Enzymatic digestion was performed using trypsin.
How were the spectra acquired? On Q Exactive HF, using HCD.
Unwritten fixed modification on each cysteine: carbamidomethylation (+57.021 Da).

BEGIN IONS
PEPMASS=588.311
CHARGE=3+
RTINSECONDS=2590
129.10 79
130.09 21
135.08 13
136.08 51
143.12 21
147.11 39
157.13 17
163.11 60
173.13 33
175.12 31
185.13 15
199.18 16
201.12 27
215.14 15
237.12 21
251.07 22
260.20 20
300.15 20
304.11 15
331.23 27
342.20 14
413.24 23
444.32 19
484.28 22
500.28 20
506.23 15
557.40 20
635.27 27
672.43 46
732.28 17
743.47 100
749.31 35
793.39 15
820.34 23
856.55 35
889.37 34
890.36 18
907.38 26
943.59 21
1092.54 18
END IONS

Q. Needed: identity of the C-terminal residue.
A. Residue: lysine (K).

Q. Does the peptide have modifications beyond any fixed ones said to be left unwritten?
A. None.

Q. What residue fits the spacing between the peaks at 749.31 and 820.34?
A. A gap of 71.03 fits alanine (A), residue mass 71.04.

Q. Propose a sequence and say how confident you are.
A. KDDFENASLADILALK, 99%

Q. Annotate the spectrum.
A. {"129.10": "y1-H2O", "130.09": "y1-NH3", "147.11": "y1", "157.13": "int(LA-CO)", "173.13": "int(SL-CO)", "185.13": "int(LA)", "201.12": "int(SL)", "260.20": "y2", "300.15": "int(LAD)", "331.23": "y3", "342.20": "int(DIL)", "413.24": "int(LADI)", "444.32": "y4", "506.23": "b4", "557.40": "y5", "635.27": "b5", "672.43": "y6", "732.28": "b6-NH3", "743.47": "y7", "749.31": "b6", "820.34": "b7", "856.55": "y8", "889.37": "b8-H2O", "890.36": "b8-NH3", "907.38": "b8", "943.59": "y9"}

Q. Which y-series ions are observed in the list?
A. y1, y2, y3, y4, y5, y6, y7, y8 and y9.